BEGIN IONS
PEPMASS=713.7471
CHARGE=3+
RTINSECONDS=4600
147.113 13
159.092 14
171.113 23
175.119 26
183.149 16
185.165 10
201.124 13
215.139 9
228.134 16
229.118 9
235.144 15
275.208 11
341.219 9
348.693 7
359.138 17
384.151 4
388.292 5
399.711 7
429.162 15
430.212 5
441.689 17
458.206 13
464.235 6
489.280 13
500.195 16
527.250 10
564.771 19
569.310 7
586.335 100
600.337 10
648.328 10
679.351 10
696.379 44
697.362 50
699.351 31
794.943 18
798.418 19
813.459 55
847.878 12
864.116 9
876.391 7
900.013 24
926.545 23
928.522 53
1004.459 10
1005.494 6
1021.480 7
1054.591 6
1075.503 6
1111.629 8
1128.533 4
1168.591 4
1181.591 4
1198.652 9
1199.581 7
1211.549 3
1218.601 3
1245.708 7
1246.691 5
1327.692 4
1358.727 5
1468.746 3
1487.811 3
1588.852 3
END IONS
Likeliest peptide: GLIGPLTELDTKDVDALLKK
ID confidence: probable
Mods: none | Molecular formula: C96H167N23O31 | Calculated monoisotopic mass: 2138.2198 Da | Error: -0.2 ppm | Intensity explained: 17% | Protein: Transcriptional adapter 3 (Tada3, Q8R0L9) | Location: 224-243 | Measured neutral mass: 2138.219 Da
Annotation:
mz,ion
147.113,y1 +K
275.208,y2 +K
388.292,y3 +L
1245.708,y11
794.943,y14 2+ +TEL
900.013,y16 2+ +PL
928.522,y17 2+ +G
171.113,b2 +GL
341.219,b4 +IG

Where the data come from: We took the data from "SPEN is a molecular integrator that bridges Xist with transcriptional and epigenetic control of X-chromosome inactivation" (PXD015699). Material from Mus musculus was analysed. Conditions of this sample: material: nuclear extract; extract: GFP-trap immunoprecipitate. Cleavage enzyme: trypsin. MS2 spectra: HCD, acquired on Q Exactive HF-X.